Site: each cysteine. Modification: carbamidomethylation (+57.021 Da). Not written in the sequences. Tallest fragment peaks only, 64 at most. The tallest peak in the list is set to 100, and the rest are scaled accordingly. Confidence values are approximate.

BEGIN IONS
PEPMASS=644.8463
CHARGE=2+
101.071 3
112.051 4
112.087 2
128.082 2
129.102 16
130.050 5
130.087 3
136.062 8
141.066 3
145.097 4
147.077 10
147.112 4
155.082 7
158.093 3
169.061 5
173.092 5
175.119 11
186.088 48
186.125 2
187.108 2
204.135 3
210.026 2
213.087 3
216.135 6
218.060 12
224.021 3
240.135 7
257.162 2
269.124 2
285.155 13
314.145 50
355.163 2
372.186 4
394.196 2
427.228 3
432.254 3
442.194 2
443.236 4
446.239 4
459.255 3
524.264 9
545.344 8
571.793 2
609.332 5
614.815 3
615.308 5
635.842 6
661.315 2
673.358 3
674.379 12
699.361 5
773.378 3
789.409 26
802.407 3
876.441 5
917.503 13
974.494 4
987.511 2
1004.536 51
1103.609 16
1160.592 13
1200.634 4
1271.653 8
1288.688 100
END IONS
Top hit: ANVSKDELREK
Assignment confidence: 99%
Not ruled out: n/a
PTMs: none
Formula: C53H93N17O20
Theoretical neutral mass: 1287.6783 Da
Error: -0.2 ppm
Cleavages seen: 9 of 10
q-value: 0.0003
Measured neutral mass: 1287.678 Da
Order not fixed by the main ion series: R9-E10
Fragment ions: 112.087 (Imm-R-NH3), 129.102 (y(1)-H2O), 130.087 (y(1)-NH3), 147.112 (y(1)), 158.093 (a(2)), 169.061 (b(2)-NH3), 186.088 (b(2)), 187.108 (internal-VS), 216.135 (internal-SK), 257.162 (a(3)), 285.155 (b(3)), 355.163 (b(4)-NH3), 372.186 (b(4)), 432.254 (y(3)), 459.255 (y(7) 2+), 545.344 (y(4)), 571.793 (b(10) 2+), 609.332 (y(10) 2+), 615.308 (b(6)), 635.842 (precursor-H2O 2+), 674.379 (y(5)), 789.409 (y(6)), 917.503 (y(7)), 987.511 (y(8)-NH3), 1004.536 (y(8)), 1103.609 (y(9)), 1288.688 (precursor)

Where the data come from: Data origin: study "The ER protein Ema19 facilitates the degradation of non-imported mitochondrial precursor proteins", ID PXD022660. The study covers Chlamydomonas reinhardtii and Saccharomyces cerevisiae. Experimental condition: material: cell lysate; medium: full medium with 2% glucose; extract: GFP-Trap co-immunoprecipitation, on-bead tryptic digest. Digestion protease: trypsin. Spectra from Q Exactive HF. Where isotope peaks gave a fragment's charge, it was converted to its singly charged m/z.